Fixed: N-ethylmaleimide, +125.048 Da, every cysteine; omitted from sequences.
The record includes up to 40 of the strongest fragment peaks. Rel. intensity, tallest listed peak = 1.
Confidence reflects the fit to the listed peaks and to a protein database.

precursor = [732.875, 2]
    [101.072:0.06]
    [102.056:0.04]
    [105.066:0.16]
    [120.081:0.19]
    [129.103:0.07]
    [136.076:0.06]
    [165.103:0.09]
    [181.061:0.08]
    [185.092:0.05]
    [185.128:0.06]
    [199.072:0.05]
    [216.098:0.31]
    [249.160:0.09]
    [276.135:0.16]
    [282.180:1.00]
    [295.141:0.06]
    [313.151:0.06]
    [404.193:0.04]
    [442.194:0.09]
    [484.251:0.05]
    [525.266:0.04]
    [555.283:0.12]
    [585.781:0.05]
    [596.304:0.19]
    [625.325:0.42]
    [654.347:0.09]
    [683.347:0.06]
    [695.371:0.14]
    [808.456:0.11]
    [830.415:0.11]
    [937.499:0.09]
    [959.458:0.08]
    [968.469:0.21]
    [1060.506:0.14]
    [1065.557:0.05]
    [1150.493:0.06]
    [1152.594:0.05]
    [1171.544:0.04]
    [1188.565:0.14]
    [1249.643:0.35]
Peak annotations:
immonium Q	101.072
immonium E	102.056
int PS	185.092
y1	185.128
b2-NH3	199.072
b2	216.098
y2	282.180
b3-H2O	295.141
b3	313.151
int PSQE	442.194
y4	525.266
y5	596.304
y11++	625.325
int PSQELV	654.347
y6	695.371
y7	808.456
y8	937.499
y9	1065.557
y10	1152.594
y11	1249.643
Candidate: SQPSQELVAQDPR(+10)
Confidence: 99%
Alternative assignments: nothing close
Calculated mass: 1463.7244 Da; Backbone bonds with an ion: 10 of 12; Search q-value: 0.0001; Protein match: DREAM (Strica, Q7KHK9); Organism: Drosophila melanogaster; Precursor neutral mass: 1463.735 Da; Residues whose order the peaks leave open: S1-Q2, Q10-D11

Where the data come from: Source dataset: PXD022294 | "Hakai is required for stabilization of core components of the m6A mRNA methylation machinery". The sample originates from Drosophila melanogaster. Conditions of this sample: strain: S2R+; material: cells; silac mix: Hakai knockdown (heavy) vs lacZ control knockdown (light), forward. The digest was prepared with trypsin. Fragment spectra were generated by HCD and measured on Q Exactive Plus.